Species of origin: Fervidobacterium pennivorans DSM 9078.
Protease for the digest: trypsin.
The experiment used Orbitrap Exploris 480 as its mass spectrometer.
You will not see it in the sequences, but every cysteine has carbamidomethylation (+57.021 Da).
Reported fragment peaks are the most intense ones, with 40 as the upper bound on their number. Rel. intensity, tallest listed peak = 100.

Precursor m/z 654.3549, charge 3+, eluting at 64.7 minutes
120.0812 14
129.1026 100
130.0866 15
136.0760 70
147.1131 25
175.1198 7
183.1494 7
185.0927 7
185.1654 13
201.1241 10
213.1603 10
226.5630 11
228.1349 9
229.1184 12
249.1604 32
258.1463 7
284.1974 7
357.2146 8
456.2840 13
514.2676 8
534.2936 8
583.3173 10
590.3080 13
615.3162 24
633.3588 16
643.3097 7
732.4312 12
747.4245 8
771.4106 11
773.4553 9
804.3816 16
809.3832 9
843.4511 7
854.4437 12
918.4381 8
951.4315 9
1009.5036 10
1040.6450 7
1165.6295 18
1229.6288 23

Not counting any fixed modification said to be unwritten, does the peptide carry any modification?
Yes, report oxidation on M10.

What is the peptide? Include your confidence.
YLKEVVPTLM[+15.9949]KEFGYK
Confidence: confident
Alternatives: nothing close

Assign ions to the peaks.
129.1026 = y1-H2O, 136.0760 = Imm-Y, 249.1604 = a2, 147.1131 = y1, 615.3162 = y10²⁺, 1229.6288 = y10, 1165.6295 = y10-CH4SO, 633.3588 = b5, 130.0866 = y1-NH3, 120.0812 = Imm-F, 456.2840 = int. KEVV, 229.1184 = int. EV, 732.4312 = b6, 854.4437 = y7-CH4SO, 771.4106 = y6, 583.3173 = y10-CH4SO²⁺, 201.1241 = int. EV-CO, 918.4381 = y7, 534.2936 = b4, 357.2146 = int. KEV, 514.2676 = y4, 258.1463 = int. KE, 643.3097 = y5

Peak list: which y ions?
y1, y4, y5, y6, y7 and y10.

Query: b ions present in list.
b4, b5 and b6.

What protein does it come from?
Large ribosomal subunit protein uL5 (rplE, H9UD85), residues 12 to 27.